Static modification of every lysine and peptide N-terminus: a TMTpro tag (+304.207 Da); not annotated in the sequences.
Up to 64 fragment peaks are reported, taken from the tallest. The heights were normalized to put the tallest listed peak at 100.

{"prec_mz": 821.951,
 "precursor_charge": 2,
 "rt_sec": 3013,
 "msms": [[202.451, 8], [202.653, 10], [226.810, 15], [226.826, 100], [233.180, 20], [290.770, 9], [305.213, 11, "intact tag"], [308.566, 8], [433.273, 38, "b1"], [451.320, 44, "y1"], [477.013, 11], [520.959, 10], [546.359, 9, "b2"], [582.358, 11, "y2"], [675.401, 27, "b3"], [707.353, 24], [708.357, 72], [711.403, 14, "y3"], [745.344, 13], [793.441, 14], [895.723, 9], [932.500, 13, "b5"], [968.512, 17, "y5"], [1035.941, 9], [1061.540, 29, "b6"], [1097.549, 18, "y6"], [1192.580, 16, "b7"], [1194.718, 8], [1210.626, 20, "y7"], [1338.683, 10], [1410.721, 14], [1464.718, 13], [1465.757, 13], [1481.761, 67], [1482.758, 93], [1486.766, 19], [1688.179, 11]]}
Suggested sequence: QLEQEQ[+0.9840]MK (99%)
Modified residues: deamidation on Q6
Chemical formula: C58[13C]14H121N13[15N]4O23S
Bonds covered: 6 of 7
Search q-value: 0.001
Neutral mass: 1641.887 Da
Order not fixed by the main ion series: Q4-E5

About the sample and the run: Protein cleavage by trypsin. Source instrument: Orbitrap Fusion Lumos.